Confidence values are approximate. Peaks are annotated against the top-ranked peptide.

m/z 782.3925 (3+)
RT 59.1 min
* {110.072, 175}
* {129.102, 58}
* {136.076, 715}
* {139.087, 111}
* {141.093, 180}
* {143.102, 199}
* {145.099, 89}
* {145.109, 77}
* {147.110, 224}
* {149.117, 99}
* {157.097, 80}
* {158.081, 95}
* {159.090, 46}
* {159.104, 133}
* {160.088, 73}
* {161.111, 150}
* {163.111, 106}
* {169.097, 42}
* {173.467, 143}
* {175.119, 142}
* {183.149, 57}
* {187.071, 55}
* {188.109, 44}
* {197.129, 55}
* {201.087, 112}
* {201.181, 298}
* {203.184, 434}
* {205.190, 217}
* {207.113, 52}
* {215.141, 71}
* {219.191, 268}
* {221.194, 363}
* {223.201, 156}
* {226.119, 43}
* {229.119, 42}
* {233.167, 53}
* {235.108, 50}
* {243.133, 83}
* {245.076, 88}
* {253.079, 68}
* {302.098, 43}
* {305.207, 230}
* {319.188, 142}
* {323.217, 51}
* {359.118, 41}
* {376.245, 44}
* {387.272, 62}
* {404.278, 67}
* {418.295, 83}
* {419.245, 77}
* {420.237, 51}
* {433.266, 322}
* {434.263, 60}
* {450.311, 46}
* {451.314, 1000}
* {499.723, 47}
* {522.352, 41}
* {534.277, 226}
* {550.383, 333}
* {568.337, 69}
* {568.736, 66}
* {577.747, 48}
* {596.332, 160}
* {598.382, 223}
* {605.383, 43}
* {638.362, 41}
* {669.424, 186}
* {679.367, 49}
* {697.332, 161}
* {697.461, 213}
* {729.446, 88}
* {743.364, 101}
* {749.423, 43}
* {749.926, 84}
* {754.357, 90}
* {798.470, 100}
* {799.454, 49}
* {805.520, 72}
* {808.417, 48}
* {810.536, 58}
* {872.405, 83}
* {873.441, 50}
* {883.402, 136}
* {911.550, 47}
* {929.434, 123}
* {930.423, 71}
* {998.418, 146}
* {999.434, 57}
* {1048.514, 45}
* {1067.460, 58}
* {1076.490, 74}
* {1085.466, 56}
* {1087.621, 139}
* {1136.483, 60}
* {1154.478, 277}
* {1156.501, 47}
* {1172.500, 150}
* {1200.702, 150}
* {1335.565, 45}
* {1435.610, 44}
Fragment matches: y1+ +K(itraq8) (451.314), y2+ +F (598.382), y3+ +A (669.424), y4+ +E (798.470), y5+ +L (911.550), b1+ +(itraq8)-Q (433.266), b2+ +Y (596.332), b3+ +M(ox) (743.364), b4+ +E (872.405), b5+ +G (929.434), b6+ +F (1076.490), b3-CH4SO+ (679.367), a2+ (568.337), int NDE (359.118), imm. Y (136.076)
Best match: (itraq8)-QYM(ox)EGFNDELEAFK(itraq8) [99%]
Modifications: an iTRAQ 8-plex tag on the N-terminus, oxidation on M3 and an iTRAQ 8-plex tag on K14
Calculated monoisotopic mass: 2344.1507 Da
Cleavages seen: 11 of 13
Protein match: Hsp90 co-chaperone Cdc37 (CDC37, A0A8D0TK45)
Residues: 249-262

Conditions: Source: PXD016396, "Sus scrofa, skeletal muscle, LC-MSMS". The sample is from Sus scrofa domesticus. Experimental condition: run type: fraction series; strain: Duroc x Landrace x Large White crossbred; material: longissimus dorsi skeletal muscle; multiplexed diets: control (1.31% lysine), lysine deficiency (0.83% lysine), lysine rescue, pooled reference; fraction: 8. The protein sample was treated with trypsin for digestion. How were the spectra acquired? On Orbitrap Fusion, using HCD.